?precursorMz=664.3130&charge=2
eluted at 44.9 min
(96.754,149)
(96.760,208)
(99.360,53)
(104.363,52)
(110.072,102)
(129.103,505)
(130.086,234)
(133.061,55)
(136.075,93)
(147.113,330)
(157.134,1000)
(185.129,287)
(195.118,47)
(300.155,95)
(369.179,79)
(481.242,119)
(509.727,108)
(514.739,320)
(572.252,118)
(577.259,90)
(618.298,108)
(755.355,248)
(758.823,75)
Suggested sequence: AIDC[+57.0215]LHHNGYK
Confidence: almost certain
Modified residues: carbamidomethylation on C4
Molecular formula: C57H86N18O17S
Monoisotopic mass: 1326.6139 Da
Fragment assignments: a2 (157.134), y1-H2O (129.103), y1 (147.113), y8++ (514.739), b2 (185.129), y6 (755.355), y1-NH3 (130.086), y4 (481.242), y9++ (572.252), b9++ (509.727), y5 (618.298), Imm-H (110.072), b3 (300.155), Imm-Y (136.075)

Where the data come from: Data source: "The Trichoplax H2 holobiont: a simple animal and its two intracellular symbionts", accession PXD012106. The sample analysed here came from Trichoplax sp. H2. Conditions of this sample: material: whole animals. For digestion, trypsin was used. Mass spectrometer: Q Exactive. Fragmentation method: HCD.